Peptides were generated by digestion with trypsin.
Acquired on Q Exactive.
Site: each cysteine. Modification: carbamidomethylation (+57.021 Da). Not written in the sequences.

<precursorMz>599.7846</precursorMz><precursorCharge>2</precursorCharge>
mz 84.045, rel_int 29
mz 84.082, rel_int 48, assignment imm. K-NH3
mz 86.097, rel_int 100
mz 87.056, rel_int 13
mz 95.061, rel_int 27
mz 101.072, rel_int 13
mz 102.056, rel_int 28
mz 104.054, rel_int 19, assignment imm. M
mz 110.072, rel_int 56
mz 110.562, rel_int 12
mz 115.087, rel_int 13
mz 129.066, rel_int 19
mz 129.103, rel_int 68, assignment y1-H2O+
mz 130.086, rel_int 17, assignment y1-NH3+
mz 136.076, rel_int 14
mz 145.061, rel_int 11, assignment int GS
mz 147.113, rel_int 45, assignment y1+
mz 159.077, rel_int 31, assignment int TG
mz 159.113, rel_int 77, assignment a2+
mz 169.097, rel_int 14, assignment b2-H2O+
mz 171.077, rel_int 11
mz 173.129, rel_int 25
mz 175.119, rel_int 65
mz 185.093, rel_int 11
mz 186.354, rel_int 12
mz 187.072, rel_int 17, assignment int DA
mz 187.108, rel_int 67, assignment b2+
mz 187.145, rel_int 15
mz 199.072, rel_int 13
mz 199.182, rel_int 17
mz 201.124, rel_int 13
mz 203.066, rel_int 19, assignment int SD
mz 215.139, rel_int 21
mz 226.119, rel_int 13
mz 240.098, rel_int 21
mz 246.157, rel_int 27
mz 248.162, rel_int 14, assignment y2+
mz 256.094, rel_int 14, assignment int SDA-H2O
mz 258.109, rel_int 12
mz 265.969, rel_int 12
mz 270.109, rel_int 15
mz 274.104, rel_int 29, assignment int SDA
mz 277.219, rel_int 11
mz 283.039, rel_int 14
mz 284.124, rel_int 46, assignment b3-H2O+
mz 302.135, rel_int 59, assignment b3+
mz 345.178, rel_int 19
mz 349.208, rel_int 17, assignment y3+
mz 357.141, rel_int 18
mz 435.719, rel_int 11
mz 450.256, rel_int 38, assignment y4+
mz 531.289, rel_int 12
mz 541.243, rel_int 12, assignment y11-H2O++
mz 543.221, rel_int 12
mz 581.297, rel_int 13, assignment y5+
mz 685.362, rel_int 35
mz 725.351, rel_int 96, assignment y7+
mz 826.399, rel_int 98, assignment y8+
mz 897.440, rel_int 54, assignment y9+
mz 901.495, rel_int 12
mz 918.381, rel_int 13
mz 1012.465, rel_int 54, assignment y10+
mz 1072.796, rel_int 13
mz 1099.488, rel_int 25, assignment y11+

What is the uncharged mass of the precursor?
In daltons, 1197.555, from (m/z − 1.00728) × 2.

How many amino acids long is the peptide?
Residue count: 12.

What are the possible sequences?
VSDATGSMTTTK
Confidence in the match: almost certain
Competing matches: -